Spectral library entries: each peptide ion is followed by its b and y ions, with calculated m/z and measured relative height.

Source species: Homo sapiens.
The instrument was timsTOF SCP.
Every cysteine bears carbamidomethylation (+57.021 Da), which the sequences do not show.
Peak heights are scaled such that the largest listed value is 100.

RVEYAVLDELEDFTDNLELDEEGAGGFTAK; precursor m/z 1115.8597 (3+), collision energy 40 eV
[262.147, 52] (y5^2+)
[523.287, 85] (y5)
[548.283, 30] (b4)
[580.309, 79] (y6)
[619.320, 65] (b5)
[651.346, 100] (y7)
[659.338, 67] (b11^2+)
[708.367, 67] (y8)
[716.851, 61] (b12^2+)
[718.388, 25] (b6)
[718.849, 77] (y14^2+)
[790.386, 33] (b13^2+)
[831.472, 30] (b7)
[837.410, 49] (y9)
[840.909, 28] (b14^2+)
[883.908, 54] (y17^2+)
[946.499, 52] (b8)
[955.444, 77] (b16^2+)
[957.442, 48] (y18^2+)
[966.453, 32] (y10)
[1011.986, 81] (b17^2+)
[1014.955, 58] (y19^2+)
[1075.542, 44] (b9)
[1076.508, 36] (b18^2+)
[1081.480, 6] (y11)
[1133.050, 61] (b19^2+)
[1194.564, 20] (y12)
[1255.084, 36] (b21^2+)
[1317.668, 30] (b11)
[1323.606, 19] (y13)
[1514.191, 43] (b27^2+)

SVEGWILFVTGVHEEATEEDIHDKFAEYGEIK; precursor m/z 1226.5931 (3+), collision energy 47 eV
[559.251, 53] (b5)
[672.335, 70] (b6)
[785.419, 76] (b7)
[1031.556, 99] (b9)
[1195.543, 67] (y20^2+)
[1273.588, 56] (y22^2+)
[1336.653, 100] (y11)
[1435.188, 38] (b25^2+)

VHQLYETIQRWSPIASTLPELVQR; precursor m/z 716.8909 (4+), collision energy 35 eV
[365.193, 41] (b3)
[371.216, 70] (y6^2+)
[478.277, 31] (b4)
[515.330, 57] (y4)
[634.841, 100] (b10^2+)
[644.373, 58] (y5)
[741.425, 79] (y6)
[771.397, 65] (b12^2+)
[819.923, 67] (b13^2+)
[871.431, 36] (b7)
[876.465, 56] (b14^2+)
[876.991, 71] (y15^2+)
[911.984, 66] (b15^2+)
[1006.023, 66] (b17^2+)
[1062.565, 36] (b18^2+)
[1112.573, 23] (b9)

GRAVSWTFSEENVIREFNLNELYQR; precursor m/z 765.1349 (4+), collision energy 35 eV
[379.701, 87] (b7^2+)
[466.241, 72] (y3)
[468.251, 78] (y7^2+)
[579.325, 60] (y4)
[657.347, 57] (b6)
[682.815, 100] (b12^2+)
[708.367, 76] (y5)
[741.378, 57] (y11^2+)
[758.394, 56] (b7)
[866.942, 33] (b15^2+)
[904.476, 100] (y14^2+)
[968.997, 17] (y15^2+)
[1004.997, 30] (b17^2+)

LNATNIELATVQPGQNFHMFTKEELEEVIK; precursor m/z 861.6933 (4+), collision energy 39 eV
[299.171, 44] (b3)
[609.335, 72] (y10^2+)
[617.350, 31] (y5)
[627.346, 100] (b6)
[1088.541, 67] (y18^2+)
[1152.570, 41] (y19^2+)

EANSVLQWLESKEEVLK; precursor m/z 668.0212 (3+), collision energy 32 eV
[260.197, 43] (y2)
[315.130, 25] (b3)
[359.265, 5] (y3)
[402.162, 49] (b4)
[481.264, 72] (y8^2+)
[488.308, 39] (y4)
[501.230, 24] (b5)
[537.806, 21] (y9^2+)
[617.350, 26] (y5)
[630.845, 87] (y10^2+)
[694.875, 34] (y11^2+)
[751.417, 59] (y12^2+)
[800.951, 47] (y13^2+)
[832.477, 29] (y7)
[844.467, 100] (y14^2+)
[901.488, 55] (y15^2+)
[961.520, 41] (y8)
[1074.604, 45] (y9)
[1260.683, 10] (y10)

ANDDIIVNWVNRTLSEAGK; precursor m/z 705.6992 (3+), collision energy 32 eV
[416.141, 85] (b4)
[488.265, 100] (y9^2+)
[529.225, 22] (b5)
[630.838, 64] (y11^2+)
[642.309, 42] (b6)
[687.860, 85] (y12^2+)
[737.394, 68] (y13^2+)
[741.378, 83] (b7)
[793.936, 61] (y14^2+)
[850.478, 82] (y15^2+)
[907.992, 14] (y16^2+)
[920.963, 74] (b16^2+)
[965.505, 75] (y17^2+)
[975.522, 23] (y9)

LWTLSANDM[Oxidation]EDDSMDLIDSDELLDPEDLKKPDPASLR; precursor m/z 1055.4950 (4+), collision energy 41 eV
[300.171, 100] (b2)
[401.218, 42] (b3)
[514.302, 71] (b4)
[543.325, 48] (y5)
[733.404, 52] (y13^2+)
[847.460, 62] (y15^2+)
[1026.036, 62] (y18^2+)
[1177.519, 45] (b10)
[1183.608, 85] (y21^2+)

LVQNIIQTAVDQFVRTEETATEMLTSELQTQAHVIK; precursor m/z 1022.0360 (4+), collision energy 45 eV
[260.197, 40] (y2)
[341.218, 35] (b3)
[359.265, 41] (y3)
[455.261, 100] (b4)
[496.324, 23] (y4)
[519.309, 59] (y9^2+)
[567.361, 33] (y5)
[568.345, 69] (b5)
[677.870, 44] (y12^2+)
[681.429, 53] (b6)
[695.420, 33] (y6)
[796.468, 33] (y7)
[809.488, 36] (b7)
[910.536, 15] (b8)
[924.526, 23] (y8)
[950.496, 26] (y17^2+)
[981.573, 18] (b9)
[1001.020, 37] (y18^2+)
[1037.610, 27] (y9)
[1093.576, 42] (b19^2+)
[1166.653, 9] (y10)
[1253.685, 23] (y11)

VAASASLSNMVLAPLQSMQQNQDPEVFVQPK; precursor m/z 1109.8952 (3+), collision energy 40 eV
[244.166, 63] (y2)
[372.224, 44] (y3)
[400.219, 49] (b5)
[471.293, 42] (y4)
[472.266, 48] (y8^2+)
[487.251, 43] (b6)
[600.335, 31] (b7)
[618.361, 100] (y5)
[687.367, 53] (b8)
[717.429, 33] (y6)
[778.889, 50] (y13^2+)
[844.409, 13] (y14^2+)
[887.925, 35] (y15^2+)
[932.451, 36] (b10)
[943.525, 20] (y8)
[951.954, 32] (y16^2+)
[1031.519, 44] (b11)
[1057.023, 33] (y18^2+)
[1058.552, 52] (y9)
[1092.541, 44] (y19^2+)
[1144.603, 20] (b12)
[1186.610, 26] (y10)
[1198.618, 17] (y21^2+)
[1215.640, 11] (b13)

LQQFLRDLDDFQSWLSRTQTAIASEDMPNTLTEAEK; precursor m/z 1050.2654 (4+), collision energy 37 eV
[347.193, 38] (y3)
[501.759, 60] (y9^2+)
[567.279, 55] (y10^2+)
[577.283, 38] (y5)
[624.792, 43] (y11^2+)
[690.367, 40] (y6)
[732.830, 100] (y13^2+)
[768.348, 44] (y14^2+)
[791.415, 9] (y7)
[824.890, 30] (y15^2+)
[1002.510, 58] (y9)
[1129.600, 31] (b9)
[1133.551, 31] (y10)
[1189.598, 34] (b19^2+)
[1248.578, 21] (y11)
[1275.640, 34] (b21^2+)
[1332.182, 36] (b22^2+)
[1519.754, 9] (b12)
[1592.741, 4] (y28^2+)

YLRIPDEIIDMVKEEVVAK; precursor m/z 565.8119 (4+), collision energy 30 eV
[277.155, 56] (b2)
[317.218, 31] (y3)
[322.200, 68] (b5^2+)
[379.713, 6] (b6^2+)
[433.256, 60] (b3)
[444.235, 83] (b7^2+)
[500.777, 89] (b8^2+)
[516.792, 100] (y9^2+)
[546.340, 77] (b4)
[557.319, 88] (b9^2+)
[574.305, 69] (y10^2+)
[630.847, 51] (y11^2+)
[674.372, 46] (y6)
[687.389, 73] (y12^2+)
[758.420, 14] (b6)
[802.467, 38] (y7)
[857.950, 81] (y15^2+)
[887.462, 93] (b7)
[901.535, 54] (y8)
[914.492, 33] (y16^2+)
[922.977, 51] (b15^2+)
[1000.546, 52] (b8)
[1147.603, 66] (y10)

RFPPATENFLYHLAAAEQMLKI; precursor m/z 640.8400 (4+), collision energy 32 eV
[260.197, 87] (y2)
[569.319, 49] (b5)
[670.367, 23] (b6)
[737.367, 90] (b12^2+)
[903.497, 100] (y8)
[913.453, 33] (b8)
[974.534, 8] (y9)
[1087.618, 16] (y10)